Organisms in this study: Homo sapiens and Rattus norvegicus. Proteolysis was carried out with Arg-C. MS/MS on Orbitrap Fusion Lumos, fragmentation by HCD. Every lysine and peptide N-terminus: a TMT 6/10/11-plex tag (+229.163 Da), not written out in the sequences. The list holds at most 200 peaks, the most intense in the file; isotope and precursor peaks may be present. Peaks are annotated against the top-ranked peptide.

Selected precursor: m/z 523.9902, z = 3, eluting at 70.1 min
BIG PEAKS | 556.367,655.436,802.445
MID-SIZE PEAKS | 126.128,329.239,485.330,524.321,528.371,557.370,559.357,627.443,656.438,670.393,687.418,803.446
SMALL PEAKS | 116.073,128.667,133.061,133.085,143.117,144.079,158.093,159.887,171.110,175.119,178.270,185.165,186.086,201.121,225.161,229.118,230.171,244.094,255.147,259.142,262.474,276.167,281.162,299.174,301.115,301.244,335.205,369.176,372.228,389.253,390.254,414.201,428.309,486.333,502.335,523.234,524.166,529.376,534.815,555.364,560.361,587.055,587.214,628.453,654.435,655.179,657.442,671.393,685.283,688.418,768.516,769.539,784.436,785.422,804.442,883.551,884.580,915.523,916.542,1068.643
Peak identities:
126.128 reporter ion
158.093 y1-NH3
175.119 y1
229.118 int ID
230.171 intact tag
244.094 int DQ
259.142 y2-NH3
276.167 y2
299.174 int QGL
301.115 int DQG
301.244 a1
329.239 b1
335.205 y6-H2O++
372.228 y3-NH3
389.253 y3
390.254 y3 iso1
414.201 int IDQG
428.309 b2
485.330 b3
486.333 b3 iso1
502.335 y4
528.371 a4
529.376 a4 iso1
534.815 y10-NH3++
556.367 b4
557.370 b4 iso1
559.357 y5
560.361 y5 iso1
627.443 a5
655.436 b5
656.438 b5 iso1
657.442 b5 iso2
670.393 y6-NH3
671.393 y6-NH3 iso1
687.418 y6
688.418 y6 iso1
768.516 b6
784.436 y7-H2O
785.422 y7-NH3
802.445 y7
803.446 y7 iso1
883.551 b7
915.523 y8
Likeliest peptide: VVGAVIDQGLITR, 0.99
Modifications: only the fixed ones
Elemental formula: C67[13C]4H125N18[15N]O20
Cleavages seen: 12 of 12
Taxon: Homo sapiens